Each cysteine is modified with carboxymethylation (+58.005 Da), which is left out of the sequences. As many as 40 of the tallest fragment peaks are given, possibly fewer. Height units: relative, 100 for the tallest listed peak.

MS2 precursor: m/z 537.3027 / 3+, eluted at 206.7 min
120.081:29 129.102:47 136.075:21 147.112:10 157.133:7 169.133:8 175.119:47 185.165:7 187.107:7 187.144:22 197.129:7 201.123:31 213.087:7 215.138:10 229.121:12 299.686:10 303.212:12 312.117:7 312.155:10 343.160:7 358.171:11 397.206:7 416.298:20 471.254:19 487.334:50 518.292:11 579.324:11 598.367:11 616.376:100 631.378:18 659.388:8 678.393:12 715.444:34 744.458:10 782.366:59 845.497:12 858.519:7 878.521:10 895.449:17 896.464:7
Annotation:
175.119  y1 +R
303.212  y2 +K
416.298  y3 +L
487.334  y4 +A
616.376  y5 +E
715.444  y6 +V
312.117  b3 +(pyro)-QEA
782.366  b7
895.449  b8 +L
598.367  y5-H2O
299.686  y5-H2O 2+
213.087  a2
343.160  internal-NDL
358.171  internal-KND
471.254  internal-LKND
Proposed sequence: (pyro)-QEALKNDLVEALKR - 99%
Modifications: cyclisation to pyroglutamate on the N-terminus
Chemical formula: C70H120N20O23
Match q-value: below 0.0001
Observed mass: 1608.886 Da
Order not shown by the fragments: Q1-A3, L4-D7

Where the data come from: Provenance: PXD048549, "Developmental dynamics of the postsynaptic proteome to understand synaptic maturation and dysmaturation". The study covers Callithrix jacchus and Mus musculus. Peptides were generated by digestion with trypsin. Setup: Q Exactive HF-X, HCD.